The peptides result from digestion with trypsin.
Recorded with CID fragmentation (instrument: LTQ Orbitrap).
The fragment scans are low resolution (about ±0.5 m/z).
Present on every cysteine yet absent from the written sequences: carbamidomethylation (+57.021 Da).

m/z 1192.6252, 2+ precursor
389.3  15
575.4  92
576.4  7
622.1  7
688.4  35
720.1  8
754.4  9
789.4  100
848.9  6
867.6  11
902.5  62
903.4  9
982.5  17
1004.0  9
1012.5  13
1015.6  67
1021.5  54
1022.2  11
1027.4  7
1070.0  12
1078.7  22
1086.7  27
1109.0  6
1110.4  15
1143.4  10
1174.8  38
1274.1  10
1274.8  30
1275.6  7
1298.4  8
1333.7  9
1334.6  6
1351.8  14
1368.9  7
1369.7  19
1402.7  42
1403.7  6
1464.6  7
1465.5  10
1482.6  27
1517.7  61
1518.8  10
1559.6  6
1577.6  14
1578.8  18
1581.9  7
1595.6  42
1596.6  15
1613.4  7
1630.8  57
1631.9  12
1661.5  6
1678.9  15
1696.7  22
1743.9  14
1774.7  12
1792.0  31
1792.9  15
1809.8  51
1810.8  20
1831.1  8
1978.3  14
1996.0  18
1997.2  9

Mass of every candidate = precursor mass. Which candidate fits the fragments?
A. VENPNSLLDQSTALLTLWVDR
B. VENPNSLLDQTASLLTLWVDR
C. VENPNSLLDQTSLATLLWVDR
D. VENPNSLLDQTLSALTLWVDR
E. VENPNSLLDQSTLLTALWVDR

VENPNSLLDQSTALLTLWVDR, labeled A.

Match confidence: secure, 99%
Fragment assignments:
* 389.3 = y3
* 575.4 = y4
* 688.4 = y5
* 789.4 = y6
* 902.5 = y7
* 1015.6 = y8
* 1086.7 = y9
* 1274.8 = y11
* 1402.7 = y12
* 1517.7 = y13
* 1630.8 = y14
* 1743.9 = y15
* 1831.1 = y16
* 1021.5 = y18^2
* 1078.7 = y19^2
* 1143.4 = y20^2
* 754.4 = b7
* 867.6 = b8
* 982.5 = b9
* 1110.4 = b10
* 1298.4 = b12
* 1369.7 = b13
* 1482.6 = b14
* 1595.6 = b15
* 1696.7 = b16
* 1809.8 = b17
* 1996.0 = b18
* 1012.5 = y18-H2O^2
* 1351.8 = b13-H2O
* 1464.6 = b14-H2O
* 1577.6 = b15-H2O
* 1578.8 = b15-NH3
* 1678.9 = b16-H2O
* 1792.0 = b17-H2O
* 576.4 = y4 13C
* 903.4 = y7 13C
* 1403.7 = y12 13C
* 1518.8 = y13 13C
* 1596.6 = b15 13C
* 1631.9 = y14 13C
* 1810.8 = b17 13C